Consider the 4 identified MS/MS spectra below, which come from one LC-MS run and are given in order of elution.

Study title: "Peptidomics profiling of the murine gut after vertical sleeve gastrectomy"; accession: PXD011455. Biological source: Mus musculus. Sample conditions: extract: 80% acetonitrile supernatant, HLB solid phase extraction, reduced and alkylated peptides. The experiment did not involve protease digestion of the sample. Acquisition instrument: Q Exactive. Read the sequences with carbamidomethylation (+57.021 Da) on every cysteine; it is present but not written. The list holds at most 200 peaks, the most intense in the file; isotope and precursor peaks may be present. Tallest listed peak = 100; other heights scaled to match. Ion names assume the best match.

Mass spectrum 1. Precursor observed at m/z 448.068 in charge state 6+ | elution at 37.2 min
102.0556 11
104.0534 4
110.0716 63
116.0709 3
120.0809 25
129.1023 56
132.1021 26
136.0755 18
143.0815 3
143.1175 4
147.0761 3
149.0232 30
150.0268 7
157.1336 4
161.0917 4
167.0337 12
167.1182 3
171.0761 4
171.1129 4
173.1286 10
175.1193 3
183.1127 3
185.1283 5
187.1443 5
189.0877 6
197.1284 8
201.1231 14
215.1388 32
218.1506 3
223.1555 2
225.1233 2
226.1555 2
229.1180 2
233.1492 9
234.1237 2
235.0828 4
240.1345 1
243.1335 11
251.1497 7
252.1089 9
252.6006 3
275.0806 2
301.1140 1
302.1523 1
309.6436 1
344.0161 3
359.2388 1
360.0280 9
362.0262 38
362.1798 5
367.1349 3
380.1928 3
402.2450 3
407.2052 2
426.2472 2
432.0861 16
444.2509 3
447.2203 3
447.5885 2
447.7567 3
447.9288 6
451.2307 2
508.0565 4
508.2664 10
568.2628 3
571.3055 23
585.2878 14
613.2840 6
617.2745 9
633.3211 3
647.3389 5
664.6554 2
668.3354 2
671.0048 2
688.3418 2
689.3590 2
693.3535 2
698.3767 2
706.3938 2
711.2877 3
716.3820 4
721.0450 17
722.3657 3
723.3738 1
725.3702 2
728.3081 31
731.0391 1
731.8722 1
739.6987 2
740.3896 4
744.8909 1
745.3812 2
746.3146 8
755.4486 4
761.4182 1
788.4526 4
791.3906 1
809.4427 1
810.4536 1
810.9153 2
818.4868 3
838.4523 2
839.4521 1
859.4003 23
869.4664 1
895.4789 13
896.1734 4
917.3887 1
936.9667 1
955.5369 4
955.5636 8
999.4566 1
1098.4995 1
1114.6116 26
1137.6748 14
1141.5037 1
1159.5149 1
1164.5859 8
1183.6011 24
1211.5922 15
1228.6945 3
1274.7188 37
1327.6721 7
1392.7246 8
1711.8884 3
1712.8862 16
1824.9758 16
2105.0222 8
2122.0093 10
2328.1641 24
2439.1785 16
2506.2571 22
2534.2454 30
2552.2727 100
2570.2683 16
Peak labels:
| m/z | ion |
|---|---|
| 132.1021 | y(1) |
| 233.1492 | y(2) |
| 1137.6748 | y(10) |
| 1274.7188 | y(11) |
| 706.3938 | y(12)^2 |
| 1711.8884 | y(15) |
| 571.3055 | y(15)^3 |
| 1824.9758 | y(16) |
| 647.3389 | y(17)^3 |
| 731.0391 | y(19)^3 |
| 2328.1641 | y(20) |
| 1164.5859 | y(20)^2 |
| 2570.2683 | y(22) |
| 243.1335 | b(2) |
| 859.4003 | b(7) |
| 2552.2727 | b(22) |
| 225.1233 | b(2)-H2O |
| 2534.2454 | b(22)-H2O |
| 215.1388 | a(2) |
| 143.1175 | int LG-CO |
| 161.0917 | int ST-CO |
| 171.0761 | int ST-H2O |
| 171.1129 | int LG |
| 189.0877 | int ST |
| 201.1231 | int DL-CO |
| 223.1555 | int LH-CO |
| 229.1180 | int DL |
| 251.1497 | int LH |
| 252.1089 | int HN |
| 301.1140 | int GEN |
| 362.1798 | int ELH-H2O |
| 367.1349 | int NHD |
| 380.1928 | int ELH |
| 102.0556 | imm E |
| 110.0716 | imm H |
| 120.0809 | imm F |
Best candidate: IELHNHDLGENHHLRVSFSKSTI [0.99]
Mods: none | Molecular formula: C117H183N37O36 | Calculated mass: 2682.3626 Da | Order taken from the database: N5-H6, G9-N11, L14-S21

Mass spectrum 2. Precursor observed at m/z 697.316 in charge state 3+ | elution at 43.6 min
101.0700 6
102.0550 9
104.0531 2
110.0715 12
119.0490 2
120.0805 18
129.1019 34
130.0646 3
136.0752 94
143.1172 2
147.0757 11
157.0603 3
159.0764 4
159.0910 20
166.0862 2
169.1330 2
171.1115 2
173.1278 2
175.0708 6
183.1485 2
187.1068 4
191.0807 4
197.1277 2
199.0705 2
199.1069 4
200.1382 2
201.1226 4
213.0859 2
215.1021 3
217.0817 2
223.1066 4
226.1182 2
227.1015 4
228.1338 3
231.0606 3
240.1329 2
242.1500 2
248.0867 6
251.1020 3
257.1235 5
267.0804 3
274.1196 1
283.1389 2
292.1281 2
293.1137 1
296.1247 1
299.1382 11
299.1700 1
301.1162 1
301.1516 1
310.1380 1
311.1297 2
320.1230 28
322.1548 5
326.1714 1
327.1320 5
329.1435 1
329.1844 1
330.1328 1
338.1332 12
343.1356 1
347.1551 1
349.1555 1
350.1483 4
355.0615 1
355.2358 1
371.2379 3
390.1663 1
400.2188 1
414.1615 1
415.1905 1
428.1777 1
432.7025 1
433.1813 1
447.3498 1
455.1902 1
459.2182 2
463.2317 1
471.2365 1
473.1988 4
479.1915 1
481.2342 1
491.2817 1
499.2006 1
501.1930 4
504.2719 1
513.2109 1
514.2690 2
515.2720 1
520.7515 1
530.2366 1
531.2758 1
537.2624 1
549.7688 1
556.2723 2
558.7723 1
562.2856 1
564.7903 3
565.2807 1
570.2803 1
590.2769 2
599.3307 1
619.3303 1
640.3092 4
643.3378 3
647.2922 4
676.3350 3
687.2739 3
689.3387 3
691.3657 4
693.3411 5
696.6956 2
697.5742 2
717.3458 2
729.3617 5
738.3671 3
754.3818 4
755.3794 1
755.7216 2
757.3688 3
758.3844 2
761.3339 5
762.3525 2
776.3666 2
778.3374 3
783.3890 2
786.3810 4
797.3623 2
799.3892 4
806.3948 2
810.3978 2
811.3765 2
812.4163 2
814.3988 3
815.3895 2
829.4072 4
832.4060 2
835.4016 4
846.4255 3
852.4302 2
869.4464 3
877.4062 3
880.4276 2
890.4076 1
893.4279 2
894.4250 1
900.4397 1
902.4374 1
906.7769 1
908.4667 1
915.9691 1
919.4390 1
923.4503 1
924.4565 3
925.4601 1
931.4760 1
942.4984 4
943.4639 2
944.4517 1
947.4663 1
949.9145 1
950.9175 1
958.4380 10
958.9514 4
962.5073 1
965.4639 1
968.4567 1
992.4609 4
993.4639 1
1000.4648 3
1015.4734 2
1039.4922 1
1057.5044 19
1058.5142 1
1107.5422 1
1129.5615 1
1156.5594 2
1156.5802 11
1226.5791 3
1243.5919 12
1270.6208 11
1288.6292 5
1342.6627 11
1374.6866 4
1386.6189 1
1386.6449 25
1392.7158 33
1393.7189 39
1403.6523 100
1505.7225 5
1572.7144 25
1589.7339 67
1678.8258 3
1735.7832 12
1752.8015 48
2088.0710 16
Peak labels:
| m/z | ion |
|---|---|
| 248.0867 | y(2) |
| 347.1551 | y(3) |
| 590.2769 | y(5) |
| 647.2922 | y(6) |
| 761.3339 | y(7) |
| 1403.6523 | y(12) |
| 1589.7339 | y(13) |
| 1752.8015 | y(14) |
| 958.4380 | y(15)^2 |
| 175.0708 | b(2) |
| 338.1332 | b(3) |
| 501.1930 | b(4) |
| 687.2739 | b(5) |
| 231.0606 | y(2)-NH3 |
| 329.1435 | y(3)-H2O |
| 330.1328 | y(3)-NH3 |
| 1386.6449 | y(12)-NH3 |
| 1572.7144 | y(13)-NH3 |
| 1735.7832 | y(14)-NH3 |
| 949.9145 | y(15)-NH3^2 |
| 157.0603 | b(2)-H2O |
| 320.1230 | b(3)-H2O |
| 147.0757 | a(2) |
| 310.1380 | a(3) |
| 473.1988 | a(4) |
| 187.1068 | int DV-CO |
| 215.1021 | int DV |
| 223.1066 | int SY-CO |
| 251.1020 | int SY |
| 299.1382 | int YY-CO |
| 301.1516 | int GKD |
| 322.1548 | int YW-CO |
| 327.1320 | int YY |
| 350.1483 | int YW |
| 400.2188 | int GKDV |
| 414.1615 | int SYY |
| 415.1905 | int NGKD |
| 513.2109 | int YYW |
| 515.2720 | int PRNF |
| 757.3688 | int PRNFQN |
| 101.0700 | imm Q |
| 120.0805 | imm F |
| 136.0752 | imm Y |
| 159.0910 | imm W |
Best candidate: SSYYWPRNFQNGKDVND [0.90]
Mods: none | Molecular formula: C93H128N26O30 | Calculated mass: 2088.9290 Da | Source protein: Alpha-amylase 1 (Amy1, P00687) | Order taken from the database: P6-Q10, K13-D14, N16-D17

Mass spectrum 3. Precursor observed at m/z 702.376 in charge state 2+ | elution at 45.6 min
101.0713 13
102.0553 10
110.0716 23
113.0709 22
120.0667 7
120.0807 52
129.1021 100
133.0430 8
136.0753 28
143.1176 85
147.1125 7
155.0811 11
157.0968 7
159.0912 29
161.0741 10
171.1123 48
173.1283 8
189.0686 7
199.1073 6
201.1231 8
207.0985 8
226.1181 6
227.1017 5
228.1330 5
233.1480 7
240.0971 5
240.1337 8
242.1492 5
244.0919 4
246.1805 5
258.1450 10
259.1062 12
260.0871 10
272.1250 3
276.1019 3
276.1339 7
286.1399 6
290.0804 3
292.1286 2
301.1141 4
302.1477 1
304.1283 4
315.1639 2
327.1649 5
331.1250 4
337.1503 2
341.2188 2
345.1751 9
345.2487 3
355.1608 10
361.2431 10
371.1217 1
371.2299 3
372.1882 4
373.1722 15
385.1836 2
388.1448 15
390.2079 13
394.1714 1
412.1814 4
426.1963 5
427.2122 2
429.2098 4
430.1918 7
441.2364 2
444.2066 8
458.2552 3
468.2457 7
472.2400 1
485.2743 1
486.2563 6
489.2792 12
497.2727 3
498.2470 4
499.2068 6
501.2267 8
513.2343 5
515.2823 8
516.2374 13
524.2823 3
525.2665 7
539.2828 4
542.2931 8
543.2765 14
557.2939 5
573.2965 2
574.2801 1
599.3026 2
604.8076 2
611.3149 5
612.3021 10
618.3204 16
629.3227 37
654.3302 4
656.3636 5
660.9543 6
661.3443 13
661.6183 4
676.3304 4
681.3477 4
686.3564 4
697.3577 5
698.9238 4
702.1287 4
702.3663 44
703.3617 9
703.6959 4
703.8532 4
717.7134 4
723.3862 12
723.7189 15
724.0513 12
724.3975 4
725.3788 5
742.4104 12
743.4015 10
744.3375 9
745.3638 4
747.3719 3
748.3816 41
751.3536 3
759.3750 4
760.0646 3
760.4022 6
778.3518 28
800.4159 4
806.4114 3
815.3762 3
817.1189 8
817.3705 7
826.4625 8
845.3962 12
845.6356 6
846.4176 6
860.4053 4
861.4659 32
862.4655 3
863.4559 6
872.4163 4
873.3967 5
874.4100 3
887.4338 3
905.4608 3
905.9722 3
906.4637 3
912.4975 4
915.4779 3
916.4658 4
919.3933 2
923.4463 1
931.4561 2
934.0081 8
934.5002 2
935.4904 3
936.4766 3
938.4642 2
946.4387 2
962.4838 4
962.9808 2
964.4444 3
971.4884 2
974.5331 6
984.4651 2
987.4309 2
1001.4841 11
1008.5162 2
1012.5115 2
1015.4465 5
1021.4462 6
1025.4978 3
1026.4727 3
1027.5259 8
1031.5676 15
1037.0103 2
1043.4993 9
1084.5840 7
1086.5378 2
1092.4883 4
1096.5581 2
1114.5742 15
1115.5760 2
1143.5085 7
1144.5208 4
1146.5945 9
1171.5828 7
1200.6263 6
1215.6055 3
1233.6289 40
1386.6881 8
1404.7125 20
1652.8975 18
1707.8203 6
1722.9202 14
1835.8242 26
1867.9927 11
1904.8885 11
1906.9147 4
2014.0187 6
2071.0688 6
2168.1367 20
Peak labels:
| m/z | ion |
|---|---|
| 120.0667 | y(1) |
| 233.1480 | y(2) |
| 361.2431 | y(3) |
| 661.3443 | y(6) |
| 748.3816 | y(7) |
| 861.4659 | y(8) |
| 1031.5676 | y(10) |
| 1146.5945 | y(11) |
| 1233.6289 | y(12) |
| 171.1123 | b(2) |
| 258.1450 | b(3) |
| 373.1722 | b(4) |
| 430.1918 | b(5) |
| 543.2765 | b(6) |
| 656.3636 | b(7) |
| 743.4015 | b(8) |
| 800.4159 | b(9) |
| 1043.4993 | b(11) |
| 1171.5828 | b(12) |
| 102.0553 | y(1)-H2O |
| 1215.6055 | y(12)-H2O |
| 240.1337 | b(3)-H2O |
| 355.1608 | b(4)-H2O |
| 412.1814 | b(5)-H2O |
| 525.2665 | b(6)-H2O |
| 725.3788 | b(8)-H2O |
| 1025.4978 | b(11)-H2O |
| 1026.4727 | b(11)-NH3 |
| 143.1176 | a(2) |
| 345.1751 | a(4) |
| 515.2823 | a(6) |
| 702.3663 | prec^2 |
| 260.0871 | int SDG |
| 286.1399 | int DGL |
| 301.1141 | int GNE |
| 371.2299 | int EKI |
| 372.1882 | int NEK |
| 388.1448 | int SGNE |
| 429.2098 | int GNEK |
| 485.2743 | int NEKI |
| 862.4655 | y(8) 13C |
Best candidate: AVSDGLLSGNEKIT [0.99]
Mods: none | Molecular formula: C59H102N16O23 | Calculated mass: 1402.7304 Da | Source protein: Keratin, type I cytoskeletal 19 (Krt19, P19001) | Order taken from the database: A1-V2, N10-E11

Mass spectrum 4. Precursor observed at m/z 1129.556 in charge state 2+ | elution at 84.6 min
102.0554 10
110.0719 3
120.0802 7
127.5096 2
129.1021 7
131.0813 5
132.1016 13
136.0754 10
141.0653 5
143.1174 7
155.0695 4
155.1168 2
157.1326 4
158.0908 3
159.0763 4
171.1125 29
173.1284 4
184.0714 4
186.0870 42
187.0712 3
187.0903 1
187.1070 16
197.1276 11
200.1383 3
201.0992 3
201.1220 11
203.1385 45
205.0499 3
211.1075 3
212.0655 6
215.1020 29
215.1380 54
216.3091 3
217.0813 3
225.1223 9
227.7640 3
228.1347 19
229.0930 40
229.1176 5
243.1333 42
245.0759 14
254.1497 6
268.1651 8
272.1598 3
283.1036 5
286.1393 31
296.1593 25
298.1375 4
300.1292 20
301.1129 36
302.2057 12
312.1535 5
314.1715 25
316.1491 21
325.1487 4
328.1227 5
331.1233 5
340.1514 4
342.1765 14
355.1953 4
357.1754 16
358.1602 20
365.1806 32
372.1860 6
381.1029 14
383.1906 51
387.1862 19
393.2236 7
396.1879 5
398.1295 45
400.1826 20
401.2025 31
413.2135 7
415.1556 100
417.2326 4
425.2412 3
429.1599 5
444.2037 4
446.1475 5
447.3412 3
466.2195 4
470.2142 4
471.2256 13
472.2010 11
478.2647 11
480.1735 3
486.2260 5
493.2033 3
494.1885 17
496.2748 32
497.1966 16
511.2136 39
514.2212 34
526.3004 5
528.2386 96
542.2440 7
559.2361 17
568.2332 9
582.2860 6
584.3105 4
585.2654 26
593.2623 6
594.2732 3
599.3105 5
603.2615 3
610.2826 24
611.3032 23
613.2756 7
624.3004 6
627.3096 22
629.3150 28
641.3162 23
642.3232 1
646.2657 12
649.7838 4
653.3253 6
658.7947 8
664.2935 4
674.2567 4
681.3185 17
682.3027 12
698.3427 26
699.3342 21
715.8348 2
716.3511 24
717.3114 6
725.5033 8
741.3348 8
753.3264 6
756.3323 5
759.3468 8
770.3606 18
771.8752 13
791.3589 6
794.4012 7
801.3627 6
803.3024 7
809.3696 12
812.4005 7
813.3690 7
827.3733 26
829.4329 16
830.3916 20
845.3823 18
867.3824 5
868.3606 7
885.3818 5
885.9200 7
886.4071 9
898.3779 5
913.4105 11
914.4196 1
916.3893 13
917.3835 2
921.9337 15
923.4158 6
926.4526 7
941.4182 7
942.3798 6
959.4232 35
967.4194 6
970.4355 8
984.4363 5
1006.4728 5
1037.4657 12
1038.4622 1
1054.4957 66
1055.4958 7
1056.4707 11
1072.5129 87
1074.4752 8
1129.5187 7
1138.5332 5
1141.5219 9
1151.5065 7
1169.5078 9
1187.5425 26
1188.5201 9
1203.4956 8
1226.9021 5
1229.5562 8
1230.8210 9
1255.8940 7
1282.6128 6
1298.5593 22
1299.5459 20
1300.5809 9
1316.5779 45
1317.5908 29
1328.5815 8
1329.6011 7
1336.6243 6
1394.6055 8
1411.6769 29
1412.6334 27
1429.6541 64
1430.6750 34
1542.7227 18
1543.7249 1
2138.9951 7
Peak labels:
| m/z | ion |
|---|---|
| 132.1016 | y(1) |
| 203.1385 | y(2) |
| 302.2057 | y(3) |
| 417.2326 | y(4) |
| 829.4329 | y(8) |
| 243.1333 | b(2) |
| 314.1715 | b(3) |
| 401.2025 | b(4) |
| 629.3150 | b(6) |
| 716.3511 | b(7) |
| 845.3823 | b(8) |
| 959.4232 | b(9) |
| 1072.5129 | b(10) |
| 1187.5425 | b(11) |
| 1316.5779 | b(12) |
| 1429.6541 | b(13) |
| 1542.7227 | b(14) |
| 584.3105 | y(6)-H2O |
| 699.3342 | y(7)-NH3 |
| 812.4005 | y(8)-NH3 |
| 225.1223 | b(2)-H2O |
| 296.1593 | b(3)-H2O |
| 383.1906 | b(4)-H2O |
| 496.2748 | b(5)-H2O |
| 611.3032 | b(6)-H2O |
| 698.3427 | b(7)-H2O |
| 827.3733 | b(8)-H2O |
| 941.4182 | b(9)-H2O |
| 1054.4957 | b(10)-H2O |
| 1169.5078 | b(11)-H2O |
| 1298.5593 | b(12)-H2O |
| 1299.5459 | b(12)-NH3 |
| 1411.6769 | b(13)-H2O |
| 1412.6334 | b(13)-NH3 |
| 102.0554 | a(1) |
| 215.1380 | a(2) |
| 131.0813 | int AS-CO |
| 141.0653 | int AS-H2O |
| 143.1174 | int VA-CO |
| 158.0908 | int NA-CO |
| 159.0763 | int AS |
| 171.1125 | int VA |
| 173.1284 | int SL-CO |
| 186.0870 | int NA |
| 187.0712 | int AD |
| 187.1070 | int DV-CO |
| 200.1383 | int NI-CO |
| 201.0992 | int NN-CO |
| 201.1220 | int SL |
| 215.1020 | int DV |
| 217.0813 | int SE |
| 228.1347 | int NI |
| 229.0930 | int NN |
| 229.1176 | int LD |
| 245.0759 | int DE |
| 254.1497 | int IAS-H2O |
| 272.1598 | int IAS |
| 286.1393 | int ADV |
| 298.1375 | int SLD-H2O |
| 300.1292 | int NNA |
| 301.1129 | int NAD |
| 316.1491 | int SLD |
| 331.1233 | int SEN |
| 340.1514 | int IDE-H2O |
| 342.1765 | int LNN |
| 357.1754 | int ENI |
| 358.1602 | int IDE |
| 387.1862 | int ASLD |
| 400.1826 | int NADV |
| 413.2135 | int LNNA |
| 415.1556 | int NNAD |
| 446.1475 | int DSEN |
| 472.2010 | int ENID |
| 187.0903 | int NA 13C |
| 1055.4958 | b(10)-H2O 13C |
| 1317.5908 | b(12) 13C |
| 1543.7249 | b(14) 13C |
Best candidate: EIASLDSENIDEILNNADVAL [0.99]
Mods: none | Molecular formula: C95H156N24O39 | Calculated mass: 2257.0962 Da | Source protein: Endoplasmic reticulum resident protein 44 (Erp44, Q9D1Q6) | Order taken from the database: E1-I2, L5-D6, N15-A17